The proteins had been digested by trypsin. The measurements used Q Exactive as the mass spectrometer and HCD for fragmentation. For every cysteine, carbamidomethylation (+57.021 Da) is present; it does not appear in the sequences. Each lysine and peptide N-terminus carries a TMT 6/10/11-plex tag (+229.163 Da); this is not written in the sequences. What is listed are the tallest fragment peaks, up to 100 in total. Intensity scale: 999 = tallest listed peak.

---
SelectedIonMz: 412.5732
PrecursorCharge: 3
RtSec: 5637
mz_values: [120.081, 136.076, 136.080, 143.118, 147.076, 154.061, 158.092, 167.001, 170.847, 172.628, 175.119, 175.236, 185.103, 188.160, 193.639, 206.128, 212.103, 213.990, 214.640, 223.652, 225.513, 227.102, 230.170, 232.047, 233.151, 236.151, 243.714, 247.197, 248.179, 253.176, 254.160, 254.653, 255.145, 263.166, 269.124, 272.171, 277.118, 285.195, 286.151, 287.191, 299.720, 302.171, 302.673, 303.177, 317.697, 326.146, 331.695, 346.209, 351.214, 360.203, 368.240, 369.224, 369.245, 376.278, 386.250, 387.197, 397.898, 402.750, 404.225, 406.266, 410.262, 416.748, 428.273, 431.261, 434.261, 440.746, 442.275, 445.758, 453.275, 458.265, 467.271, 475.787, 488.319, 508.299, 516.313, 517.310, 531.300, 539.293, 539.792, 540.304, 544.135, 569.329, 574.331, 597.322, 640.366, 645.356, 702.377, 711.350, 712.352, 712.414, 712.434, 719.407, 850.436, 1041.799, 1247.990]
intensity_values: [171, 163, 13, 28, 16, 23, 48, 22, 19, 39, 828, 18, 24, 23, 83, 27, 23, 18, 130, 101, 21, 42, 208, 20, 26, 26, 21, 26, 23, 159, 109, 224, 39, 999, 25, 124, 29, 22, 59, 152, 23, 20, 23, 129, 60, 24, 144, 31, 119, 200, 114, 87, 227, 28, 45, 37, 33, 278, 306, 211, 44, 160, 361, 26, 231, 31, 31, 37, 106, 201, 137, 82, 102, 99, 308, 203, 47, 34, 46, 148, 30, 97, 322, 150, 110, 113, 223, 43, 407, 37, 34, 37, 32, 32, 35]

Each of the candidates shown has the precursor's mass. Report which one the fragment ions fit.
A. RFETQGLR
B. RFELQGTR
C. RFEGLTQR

C, which is RFEGLTQR. Ion matches (b and y): 6 for A, 6 for B and 13 for C.

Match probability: 0.99
Ion assignments:
  120.081 immonium F
  158.092 y1-NH3
  175.119 y1
  193.639 b1++
  230.170 tag ion
  286.151 y2-NH3
  303.177 y2
  331.695 b3++
  360.203 b4++
  387.197 y3-NH3
  404.225 y3
  416.748 b5++
  458.265 b6-H2O++
  467.271 b6++
  516.313 b2-NH3
  517.310 y4
  531.300 b7++
  574.331 y5
  645.356 b3-NH3
  702.377 b4-NH3
  719.407 b4
  850.436 y7